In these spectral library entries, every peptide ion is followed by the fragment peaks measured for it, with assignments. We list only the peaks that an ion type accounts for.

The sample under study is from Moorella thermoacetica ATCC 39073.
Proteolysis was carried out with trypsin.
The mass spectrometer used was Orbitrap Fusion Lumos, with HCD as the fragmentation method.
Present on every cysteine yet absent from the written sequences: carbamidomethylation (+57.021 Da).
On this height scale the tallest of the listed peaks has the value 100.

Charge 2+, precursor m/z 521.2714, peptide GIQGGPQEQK
129.102 100 y1-H2O
130.087 13 y1-NH3
143.118 67 a2
147.113 31 y1
171.113 15 b2
257.162 10 y2-H2O
258.145 15 y2-NH3
386.206 10 y3-H2O
427.213 28 y8-H2O(2+)
629.325 12 y5
686.349 12 y6
743.367 45 y7
854.403 23 y8-NH3
871.426 9 y8
Confidence: 99%

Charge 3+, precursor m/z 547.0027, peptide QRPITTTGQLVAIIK
129.103 47 y1-H2O
130.086 29 y1-NH3
147.113 65 y1
260.196 72 y2
284.197 54 LVA internal
285.167 23 b2
390.720 34 b7-H2O(2+)
444.318 53 y4
495.305 58 b4
543.388 78 y5
578.342 40 b5-H2O
596.354 67 b5
656.471 100 y6
679.394 46 b6-H2O
697.402 46 b6
767.510 25 y7-NH3
841.552 86 y8
855.466 34 b8
942.604 35 y9
983.532 43 b9
Confidence: 99%

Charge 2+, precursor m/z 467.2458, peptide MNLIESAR
158.092 4 y1-NH3
175.119 20 y1
200.139 9 NL-CO internal
218.096 5 a2
228.134 5 NL internal
229.065 14 b2-NH3
246.091 71 b2
316.162 5 y3-NH3
333.188 26 y3
342.149 5 b3-NH3
359.175 21 b3
444.219 9 y4-H2O
445.204 5 y4-NH3
462.231 100 y4
575.316 94 y5
688.400 85 y6
785.415 10 y7-NH3
802.443 54 y7
Confidence: 99%

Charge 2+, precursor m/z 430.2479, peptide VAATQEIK
129.103 63 y1-H2O
130.087 22 y1-NH3
143.118 85 a2
147.113 38 y1
171.113 52 b2
260.197 29 y2
359.155 23 TQE internal
389.243 12 y3
517.296 13 y4
618.347 34 y5
671.373 14 y6-H2O
689.384 100 y6
742.413 11 y7-H2O
760.420 98 y7
Confidence: 99%